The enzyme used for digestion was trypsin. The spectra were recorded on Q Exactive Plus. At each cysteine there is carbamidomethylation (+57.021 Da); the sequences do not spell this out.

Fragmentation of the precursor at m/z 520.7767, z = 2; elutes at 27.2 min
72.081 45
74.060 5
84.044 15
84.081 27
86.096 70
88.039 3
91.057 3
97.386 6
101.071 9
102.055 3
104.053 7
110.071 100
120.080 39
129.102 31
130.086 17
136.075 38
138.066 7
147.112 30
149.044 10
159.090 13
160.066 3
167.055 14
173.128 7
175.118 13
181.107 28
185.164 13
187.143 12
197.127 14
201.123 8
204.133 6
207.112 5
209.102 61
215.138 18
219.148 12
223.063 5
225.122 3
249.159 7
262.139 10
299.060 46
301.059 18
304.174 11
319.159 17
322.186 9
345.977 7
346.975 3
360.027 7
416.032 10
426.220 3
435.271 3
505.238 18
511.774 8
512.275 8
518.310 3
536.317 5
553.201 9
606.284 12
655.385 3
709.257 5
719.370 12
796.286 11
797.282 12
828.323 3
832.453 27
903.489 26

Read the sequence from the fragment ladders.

With a charge of 2+, the precursor at m/z 520.7767 amounts to 1039.539 Da as a neutral molecule.

The y-ion series, read from the C-terminus, with a start of 19.018 (water plus a proton):
y1 147.112: +128.094 = K
y2 262.139: +115.027 = D
y3 319.159: +57.020 = G
y4 505.238: +186.079 = W
y5 606.284: +101.046 = T
y6 719.370: +113.086 = L/I
y7 832.453: +113.083 = L/I
y8 903.489: +71.036 = A
End of the y ladder to MH+: 137.06 = H

b fragments, read from the N-terminus, starting with one proton (1.007):
b2 209.102: +208.095 = a gap that fits A + H (order open)
b3 322.186: +113.084 = L/I
b4 435.271: +113.085 = L/I
b5 536.317: +101.046 = T

The peptide HALLTWGDK is the match, with a theoretical mass of 1039.545 Da. Telling L from I takes more than these masses.

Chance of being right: 90%
Identified fragments:
74.060  imm T
84.081  imm K-NH3
86.096  imm L/I
88.039  imm D
110.071  imm H
129.102  y1-H2O
130.086  y1-NH3
147.112  y1
159.090  imm W
181.107  a2
187.143  int LT-CO
197.127  int LT-H2O
209.102  b2
215.138  int LT
262.139  y2
304.174  b3-H2O
319.159  y3
322.186  b3
435.271  b4
505.238  y4
511.774  parent-H2O^2
512.275  parent-H2O^2 13C
518.310  b5-H2O
536.317  b5
606.284  y5
719.370  y6
832.453  y7
903.489  y8